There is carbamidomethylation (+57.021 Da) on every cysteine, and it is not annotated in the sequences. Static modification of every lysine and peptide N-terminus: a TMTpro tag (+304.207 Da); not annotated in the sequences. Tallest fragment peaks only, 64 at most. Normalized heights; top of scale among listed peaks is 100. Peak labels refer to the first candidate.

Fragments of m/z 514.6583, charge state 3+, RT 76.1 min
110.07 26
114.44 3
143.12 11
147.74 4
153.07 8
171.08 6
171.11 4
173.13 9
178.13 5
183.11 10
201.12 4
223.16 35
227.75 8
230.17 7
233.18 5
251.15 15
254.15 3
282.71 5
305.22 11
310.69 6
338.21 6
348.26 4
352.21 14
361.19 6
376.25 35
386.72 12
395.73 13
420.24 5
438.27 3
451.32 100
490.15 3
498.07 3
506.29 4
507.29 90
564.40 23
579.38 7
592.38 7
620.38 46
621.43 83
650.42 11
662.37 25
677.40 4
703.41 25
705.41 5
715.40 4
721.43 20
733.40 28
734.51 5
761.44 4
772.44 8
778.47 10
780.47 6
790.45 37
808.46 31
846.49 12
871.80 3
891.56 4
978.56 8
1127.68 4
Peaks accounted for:
y1 +K: 451.32
y2 +L: 564.40
y2++: 282.71
y3 +G: 621.43
y4 +L: 734.51
b1 +A: 376.25
b2 +M: 507.29
b3 +L: 620.38
b4 +T: 721.43
b5 +S: 808.46
b7 +LG: 978.56
b4-H2O: 703.41
b5-H2O: 790.45
a1: 348.26
a3: 592.38
int. LG-CO: 143.12
int. LG: 171.11
int. SL-CO: 173.13
int. SL-H2O: 183.11
int. SL: 201.12
tag ion: 305.22
What it could be:
  AMLTSLGLK (99%)
Calculated monoisotopic mass: 1540.9508 Da
Error: +1.5 ppm
Bond coverage: 8 of 8
Organism: Homo sapiens
Observed mass: 1540.953 Da
Order taken from the database: none

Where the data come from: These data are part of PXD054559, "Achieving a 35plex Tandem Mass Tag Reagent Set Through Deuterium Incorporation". Taxon: Homo sapiens. Recorded for this sample: material: cells. Proteins were cut into peptides with trypsin. Spectra were acquired by HCD fragmentation.